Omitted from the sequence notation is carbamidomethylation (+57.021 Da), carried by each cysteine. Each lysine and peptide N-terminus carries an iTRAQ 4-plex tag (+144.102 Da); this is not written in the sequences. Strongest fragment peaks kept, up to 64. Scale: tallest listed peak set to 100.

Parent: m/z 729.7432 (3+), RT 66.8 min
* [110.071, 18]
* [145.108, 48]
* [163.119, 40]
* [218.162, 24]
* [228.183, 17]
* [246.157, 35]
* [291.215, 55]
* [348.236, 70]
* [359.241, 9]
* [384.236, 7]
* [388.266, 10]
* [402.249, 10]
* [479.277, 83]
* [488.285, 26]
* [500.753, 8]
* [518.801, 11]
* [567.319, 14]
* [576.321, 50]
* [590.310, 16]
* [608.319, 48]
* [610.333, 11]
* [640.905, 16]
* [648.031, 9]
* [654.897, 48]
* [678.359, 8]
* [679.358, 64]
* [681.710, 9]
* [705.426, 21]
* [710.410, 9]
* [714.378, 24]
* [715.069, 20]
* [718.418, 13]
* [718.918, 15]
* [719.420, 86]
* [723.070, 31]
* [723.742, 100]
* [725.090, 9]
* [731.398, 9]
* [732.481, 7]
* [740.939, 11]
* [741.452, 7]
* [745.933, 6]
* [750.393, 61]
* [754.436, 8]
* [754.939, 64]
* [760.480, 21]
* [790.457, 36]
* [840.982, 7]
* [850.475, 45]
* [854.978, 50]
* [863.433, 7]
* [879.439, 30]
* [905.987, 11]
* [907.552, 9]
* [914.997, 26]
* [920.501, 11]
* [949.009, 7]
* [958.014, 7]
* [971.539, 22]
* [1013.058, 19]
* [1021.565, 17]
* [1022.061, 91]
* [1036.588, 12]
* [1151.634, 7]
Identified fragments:
y1 291.215
y2 348.236
y3 479.277
y4 608.319
y5 679.358
y6 750.393
y7 879.439
y8 1151.634
y8++ 576.321
y10++ 714.378
y11++ 850.475
y12++ 914.997
y12+++ 610.333
y13++ 971.539
y13+++ 648.031
b1 246.157
b2 359.241
b3 488.285
b4 760.480
b5 907.552
b6 1036.588
b6++ 518.801
b7++ 654.897
b8++ 719.420
b9++ 754.939
b10++ 790.457
b11++ 854.978
b12++ 920.501
b13++ 949.009
y4-H2O 590.310
y8-H2O++ 567.319
y12-H2O++ 905.987
b8-H2O++ 710.410
b9-H2O++ 745.933
a1 218.162
precursor-H2O+++ 723.742
int(EK-H2O) 384.236
int(EK) 402.249
int(EKFE) 678.359
whole tag 145.108
Putative IDs:
  TIEKFEKEAAEMGK	99%
Modifications: only the fixed ones
Molecular formula: C86[13C]12H163N21[15N]4O28S
Observed mass: 2186.208 Da

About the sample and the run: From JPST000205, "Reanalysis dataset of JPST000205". Material from Homo sapiens was analysed. Sample details: strain: HCT116; material: cells; health: colorectal cancer; itraq mix: metastatic clone (116, 117) vs non-metastatic parent clone (114, 115). Protease: trypsin. Spectra from LTQ Orbitrap Velos.